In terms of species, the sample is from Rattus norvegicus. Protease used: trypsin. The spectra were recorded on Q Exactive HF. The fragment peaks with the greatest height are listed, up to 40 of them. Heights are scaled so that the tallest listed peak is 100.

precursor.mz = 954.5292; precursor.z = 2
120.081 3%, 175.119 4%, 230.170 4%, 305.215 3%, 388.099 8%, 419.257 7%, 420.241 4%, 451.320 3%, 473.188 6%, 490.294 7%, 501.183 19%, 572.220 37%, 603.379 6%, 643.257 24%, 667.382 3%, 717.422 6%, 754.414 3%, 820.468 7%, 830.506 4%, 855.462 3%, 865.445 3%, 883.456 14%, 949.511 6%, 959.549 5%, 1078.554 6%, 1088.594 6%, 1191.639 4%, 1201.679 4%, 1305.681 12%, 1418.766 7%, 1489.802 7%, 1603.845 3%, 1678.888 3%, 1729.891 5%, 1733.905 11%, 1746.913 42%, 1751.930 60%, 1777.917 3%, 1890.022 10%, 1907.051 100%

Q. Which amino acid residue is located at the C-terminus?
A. That is arginine (R).

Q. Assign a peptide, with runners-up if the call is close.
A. {"(tmtpro)-NAINIEELFQGISR": "99%"}

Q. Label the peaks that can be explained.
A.
y(11) 1305.681
y(13) 1489.802
b(2) 490.294
y(12) 1418.766
b(1) 419.257
y(7) 820.468
b(4) 717.422
y(8) 949.511
y(9) 1078.554
b(3) 603.379
b(7) 1088.594
b(6) 959.549
y(1) 175.119
y(10) 1191.639
b(5) 830.506
b(8) 1201.679
immonium F 120.081
cleaved tag 305.215

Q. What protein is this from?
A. Ras-related protein Rab-31 (Rab31, Q6GQP4), residues 152 to 165.

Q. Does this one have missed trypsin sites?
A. Zero missed sites.

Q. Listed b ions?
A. b1, b2, b3, b4, b5, b6, b7 and b8.